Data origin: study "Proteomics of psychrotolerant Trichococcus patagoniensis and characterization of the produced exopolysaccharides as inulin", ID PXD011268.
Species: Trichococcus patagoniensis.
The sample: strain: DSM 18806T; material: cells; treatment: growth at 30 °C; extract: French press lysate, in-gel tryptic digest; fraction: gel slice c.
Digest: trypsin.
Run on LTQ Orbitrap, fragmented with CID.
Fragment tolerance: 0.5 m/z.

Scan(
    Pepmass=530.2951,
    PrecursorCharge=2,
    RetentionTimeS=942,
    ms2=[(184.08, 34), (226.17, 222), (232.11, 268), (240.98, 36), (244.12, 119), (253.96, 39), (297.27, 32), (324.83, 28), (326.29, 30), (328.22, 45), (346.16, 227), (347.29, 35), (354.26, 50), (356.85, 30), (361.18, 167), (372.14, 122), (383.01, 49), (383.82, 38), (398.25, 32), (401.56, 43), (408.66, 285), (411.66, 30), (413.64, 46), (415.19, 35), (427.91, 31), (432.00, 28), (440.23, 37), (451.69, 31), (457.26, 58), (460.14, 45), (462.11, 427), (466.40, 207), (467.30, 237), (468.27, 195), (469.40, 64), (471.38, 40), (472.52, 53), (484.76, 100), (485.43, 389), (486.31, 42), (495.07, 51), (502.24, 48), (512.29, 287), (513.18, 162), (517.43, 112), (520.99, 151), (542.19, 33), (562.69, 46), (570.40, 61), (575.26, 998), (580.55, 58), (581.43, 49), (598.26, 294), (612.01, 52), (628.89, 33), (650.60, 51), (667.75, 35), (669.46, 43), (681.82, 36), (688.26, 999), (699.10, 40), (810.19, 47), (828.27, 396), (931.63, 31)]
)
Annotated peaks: 232.11 is y2 +GR, 361.18 is y3 +E, 462.11 is y4 +T, 575.26 is y5 +I, 688.26 is y6 +L, 408.66 is y7²⁺ +K, 466.40 is y8²⁺ +D, 244.12 is b3 +GAD, 372.14 is b4 +K, 485.43 is b5 +L, 598.26 is b6 +I, 828.27 is b8 +TE, 226.17 is b3-H2O, 354.26 is b4-H2O, 467.30 is b5-H2O, 486.31 is b5 M+1
Match: GADKLITEGR, secure, 99%
Mods: none
Formula: C44H78N14O16
Monoisotopic mass: 1058.5720 Da
Precursor mass error: +3.4 ppm
Backbone bonds with an ion: 7 of 9
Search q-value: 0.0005
From protein: Pseudouridine synthase (C8U37_11830, A0A2T5IEI8)
Taxon: Trichococcus patagoniensis